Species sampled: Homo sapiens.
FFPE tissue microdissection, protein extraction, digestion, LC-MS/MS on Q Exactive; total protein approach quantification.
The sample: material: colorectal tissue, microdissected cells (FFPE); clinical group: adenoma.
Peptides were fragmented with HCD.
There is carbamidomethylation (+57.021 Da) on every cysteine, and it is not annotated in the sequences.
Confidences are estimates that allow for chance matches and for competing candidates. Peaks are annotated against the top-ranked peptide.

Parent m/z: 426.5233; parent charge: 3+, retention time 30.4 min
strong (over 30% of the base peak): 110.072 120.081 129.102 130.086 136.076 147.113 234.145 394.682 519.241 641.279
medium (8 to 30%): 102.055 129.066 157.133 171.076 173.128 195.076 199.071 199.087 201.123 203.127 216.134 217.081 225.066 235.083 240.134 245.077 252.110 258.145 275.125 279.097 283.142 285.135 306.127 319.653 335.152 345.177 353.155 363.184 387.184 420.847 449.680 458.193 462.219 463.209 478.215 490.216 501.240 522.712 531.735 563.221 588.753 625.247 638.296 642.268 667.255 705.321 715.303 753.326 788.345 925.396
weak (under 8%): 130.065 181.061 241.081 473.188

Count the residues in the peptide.
Peptide length = 10 residues.

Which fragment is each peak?
y1 147.113, y2 234.145, y3 363.184, y4 478.215, y5 641.279, y6 788.345, y6++ 394.682, y7 925.396, y7++ 463.209, y8++ 531.735, y9++ 588.753, b3 353.155, b4 490.216, b7++ 458.193, b8++ 522.712, y1-H2O 129.102, y1-NH3 130.086, y2-H2O 216.134, y3-H2O 345.177, b2-NH3 199.071, b4-NH3 473.188, b7-NH3++ 449.680, a4 462.219, parent-NH3+++ 420.847, ES internal 217.081, DE internal 245.077, NH internal 252.110, HH internal 275.125, YD internal 279.097, HF internal 285.135, HFYD internal 563.221, immonium E 102.055, immonium H 110.072, immonium F 120.081, immonium Y 136.076

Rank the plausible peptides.
1) TNHHFYDESK: 99%